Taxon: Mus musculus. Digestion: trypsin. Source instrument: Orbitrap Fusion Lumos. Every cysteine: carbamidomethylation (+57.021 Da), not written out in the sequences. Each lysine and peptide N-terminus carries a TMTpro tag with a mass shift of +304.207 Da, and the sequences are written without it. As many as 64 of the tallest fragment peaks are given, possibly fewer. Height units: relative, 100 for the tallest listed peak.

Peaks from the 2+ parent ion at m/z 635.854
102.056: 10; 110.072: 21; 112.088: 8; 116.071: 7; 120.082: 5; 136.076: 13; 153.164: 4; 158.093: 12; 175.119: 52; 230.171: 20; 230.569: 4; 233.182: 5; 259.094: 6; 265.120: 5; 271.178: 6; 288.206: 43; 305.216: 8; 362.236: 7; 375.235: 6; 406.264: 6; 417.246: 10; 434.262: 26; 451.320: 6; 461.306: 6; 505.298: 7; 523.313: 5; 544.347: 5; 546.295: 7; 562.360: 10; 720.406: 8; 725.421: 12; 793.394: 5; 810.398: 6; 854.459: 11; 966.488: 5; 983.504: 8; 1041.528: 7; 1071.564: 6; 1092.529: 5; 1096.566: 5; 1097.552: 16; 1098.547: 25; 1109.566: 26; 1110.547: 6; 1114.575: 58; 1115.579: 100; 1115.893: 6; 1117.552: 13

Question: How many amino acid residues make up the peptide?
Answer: A total of 8 residues.

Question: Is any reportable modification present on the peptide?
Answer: No.

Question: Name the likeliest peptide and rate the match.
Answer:
1. GVTYEELR | confident

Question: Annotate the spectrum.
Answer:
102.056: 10 immonium E; 110.072: 21 unassigned; 112.088: 8 immonium R-NH3; 116.071: 7 unassigned; 120.082: 5 unassigned; 136.076: 13 immonium Y; 153.164: 4 unassigned; 158.093: 12 y1-NH3; 175.119: 52 y1; 230.171: 20 unassigned; 230.569: 4 unassigned; 233.182: 5 unassigned; 259.094: 6 unassigned; 265.120: 5 unassigned; 271.178: 6 y2-NH3; 288.206: 43 y2; 305.216: 8 intact tag; 362.236: 7 b1; 375.235: 6 unassigned; 406.264: 6 unassigned; 417.246: 10 y3; 434.262: 26 unassigned; 451.320: 6 unassigned; 461.306: 6 b2; 505.298: 7 unassigned; 523.313: 5 unassigned; 544.347: 5 b3-H2O; 546.295: 7 y4; 562.360: 10 b3; 720.406: 8 unassigned; 725.421: 12 b4; 793.394: 5 unassigned; 810.398: 6 y6; 854.459: 11 b5; 966.488: 5 unassigned; 983.504: 8 b6; 1041.528: 7 unassigned; 1071.564: 6 unassigned; 1092.529: 5 unassigned; 1096.566: 5 b7; 1097.552: 16 unassigned; 1098.547: 25 unassigned; 1109.566: 26 unassigned; 1110.547: 6 unassigned; 1114.575: 58 unassigned; 1115.579: 100 unassigned; 1115.893: 6 unassigned; 1117.552: 13 unassigned

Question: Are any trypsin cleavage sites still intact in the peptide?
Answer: No site was missed.

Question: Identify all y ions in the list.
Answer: y1, y2, y3, y4 and y6.

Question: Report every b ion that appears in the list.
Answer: b1, b2, b3, b4, b5, b6 and b7.

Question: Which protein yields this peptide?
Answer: OCIA domain-containing protein 1 (Ociad1, Q9CRD0), residues 198 to 205.